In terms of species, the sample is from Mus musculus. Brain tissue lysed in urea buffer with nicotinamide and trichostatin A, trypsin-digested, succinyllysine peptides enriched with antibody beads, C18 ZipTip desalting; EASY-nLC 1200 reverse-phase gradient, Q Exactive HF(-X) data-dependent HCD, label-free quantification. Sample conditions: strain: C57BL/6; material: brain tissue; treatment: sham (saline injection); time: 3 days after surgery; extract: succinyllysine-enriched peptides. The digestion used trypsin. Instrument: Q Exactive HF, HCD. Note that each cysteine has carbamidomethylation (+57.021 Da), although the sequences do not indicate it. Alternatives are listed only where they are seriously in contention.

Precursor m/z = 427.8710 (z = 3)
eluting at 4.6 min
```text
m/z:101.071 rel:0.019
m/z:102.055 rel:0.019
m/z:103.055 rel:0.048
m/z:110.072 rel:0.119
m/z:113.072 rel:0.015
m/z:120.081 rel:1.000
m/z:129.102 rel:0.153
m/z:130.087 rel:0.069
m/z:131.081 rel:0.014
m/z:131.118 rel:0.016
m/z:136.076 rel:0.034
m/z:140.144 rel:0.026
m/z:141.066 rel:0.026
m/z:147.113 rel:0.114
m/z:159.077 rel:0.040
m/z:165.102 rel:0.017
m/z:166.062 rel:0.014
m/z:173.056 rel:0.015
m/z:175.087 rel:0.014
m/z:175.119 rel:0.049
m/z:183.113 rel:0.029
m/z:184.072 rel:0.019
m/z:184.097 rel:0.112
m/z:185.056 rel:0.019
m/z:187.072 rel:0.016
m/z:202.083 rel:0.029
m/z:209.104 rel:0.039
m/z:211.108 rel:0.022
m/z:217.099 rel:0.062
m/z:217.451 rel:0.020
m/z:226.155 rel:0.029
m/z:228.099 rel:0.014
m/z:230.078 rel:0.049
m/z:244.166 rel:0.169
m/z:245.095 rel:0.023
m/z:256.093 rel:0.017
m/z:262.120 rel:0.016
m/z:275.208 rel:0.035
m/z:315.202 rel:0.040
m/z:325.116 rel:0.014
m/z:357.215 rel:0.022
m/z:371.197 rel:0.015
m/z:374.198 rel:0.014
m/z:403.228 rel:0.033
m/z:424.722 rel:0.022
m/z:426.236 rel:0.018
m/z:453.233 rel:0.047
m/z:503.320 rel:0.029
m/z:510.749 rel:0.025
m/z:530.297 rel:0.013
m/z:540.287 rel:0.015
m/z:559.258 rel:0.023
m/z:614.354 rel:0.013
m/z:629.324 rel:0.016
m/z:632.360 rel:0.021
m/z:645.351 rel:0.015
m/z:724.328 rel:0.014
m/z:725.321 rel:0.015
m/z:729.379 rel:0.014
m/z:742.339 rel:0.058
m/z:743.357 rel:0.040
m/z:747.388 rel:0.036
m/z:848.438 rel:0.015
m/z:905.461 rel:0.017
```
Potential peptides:
* FNDGTDEK(+100.02)KK, moderate
* FNDGTDEKK(+100.02)K, very low
The fragments leave the site open.
Protein: ATP synthase F(1) complex subunit alpha, mitochondrial (Atp5f1a, Q03265) | Measured neutral mass: 1280.591 Da
Peak labels (top candidate):
mz,ion
147.113,y1
275.208,y2
503.320,y3
632.360,y4
747.388,y5
374.198,y5^2
848.438,y6
424.722,y6^2
905.461,y7
453.233,y7^2
510.749,y8^2
262.120,b2
129.102,y1-H2O
130.087,y1-NH3
614.354,y4-H2O
729.379,y5-H2O
559.258,y9-NH3^2
245.095,b2-NH3
131.081,GT-CO internal
141.066,GT-H2O internal
159.077,GT internal
173.056,DG internal
202.083,ND-CO internal
230.078,ND internal
357.215,K(+100.02)K internal
102.055,immonium E
120.081,immonium F